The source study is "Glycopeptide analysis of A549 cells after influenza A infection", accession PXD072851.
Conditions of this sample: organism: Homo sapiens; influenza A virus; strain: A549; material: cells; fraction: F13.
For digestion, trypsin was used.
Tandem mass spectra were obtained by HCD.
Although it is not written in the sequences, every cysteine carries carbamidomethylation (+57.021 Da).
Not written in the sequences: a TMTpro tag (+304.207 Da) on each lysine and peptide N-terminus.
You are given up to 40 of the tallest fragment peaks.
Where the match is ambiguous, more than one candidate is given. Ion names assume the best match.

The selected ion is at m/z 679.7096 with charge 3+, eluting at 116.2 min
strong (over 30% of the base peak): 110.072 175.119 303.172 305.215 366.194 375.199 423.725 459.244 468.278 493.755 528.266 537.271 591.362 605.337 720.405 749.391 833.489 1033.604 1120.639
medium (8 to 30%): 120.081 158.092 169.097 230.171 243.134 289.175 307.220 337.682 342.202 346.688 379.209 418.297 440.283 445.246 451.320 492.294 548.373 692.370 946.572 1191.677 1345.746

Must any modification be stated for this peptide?
No modification to report.

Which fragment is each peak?
175.119 = y1; 379.209 = y3; 492.294 = y4; 591.362 = y5; 720.405 = y6; 833.489 = y7; 946.572 = y8; 1033.604 = y9; 1120.639 = y10; 1191.677 = y11; 1345.746 = y13; 468.278 = b1; 605.337 = b2; 303.172 = b2^2+; 692.370 = b3; 346.688 = b3^2+; 749.391 = b4; 375.199 = b4^2+; 423.725 = b5^2+; 459.244 = b6^2+; 158.092 = y1-NH3; 337.682 = b3-H2O^2+; 366.194 = b4-H2O^2+; 493.755 = b7-H2O^2+; 537.271 = b8-H2O^2+; 440.283 = a1; 169.097 = internal PA; 243.134 = internal IE; 342.202 = internal IEV; 110.072 = immonium H; 120.081 = immonium F; 305.215 = tag ion

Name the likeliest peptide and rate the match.
YHSGPASSLIEVLFGR
Probability correct: 99%